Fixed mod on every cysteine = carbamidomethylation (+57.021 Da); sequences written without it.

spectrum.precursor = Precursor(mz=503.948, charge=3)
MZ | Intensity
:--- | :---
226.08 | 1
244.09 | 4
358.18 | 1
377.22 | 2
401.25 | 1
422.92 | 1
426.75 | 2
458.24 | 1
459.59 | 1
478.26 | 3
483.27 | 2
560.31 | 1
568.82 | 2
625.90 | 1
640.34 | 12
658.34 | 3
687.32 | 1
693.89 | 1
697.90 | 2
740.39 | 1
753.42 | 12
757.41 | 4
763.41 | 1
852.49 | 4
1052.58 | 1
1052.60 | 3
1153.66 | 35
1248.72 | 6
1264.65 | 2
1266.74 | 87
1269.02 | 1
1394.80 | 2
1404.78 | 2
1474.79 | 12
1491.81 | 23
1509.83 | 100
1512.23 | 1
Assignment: DQLTK[Lactyl]VLQEHVK - favoured, 75%
Fragment matches: 226.08: b2-H2O, 244.09: b2, 377.22: y6 2+, 422.92: y10 3+, 426.75: y7 2+, 568.82: y9-NH3 2+, 640.34: y5, 658.34: b5, 697.90: y11 2+, 740.39: b6-NH3, 753.42: y6, 757.41: b6, 852.49: y7, 1052.60: y8, 1153.66: y9, 1248.72: y10-H2O, 1264.65: b10, 1266.74: y10, 1394.80: y11, 1509.83: precursor

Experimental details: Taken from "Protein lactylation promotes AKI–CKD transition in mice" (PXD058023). The sample analysed here came from Mus musculus. Sample conditions: material: kidney. The sample was digested using trypsin. Mass spectrometer: timsTOF Pro. The peak lists were processed by MaxQuant, which moves fragments of known charge to their 1+ m/z.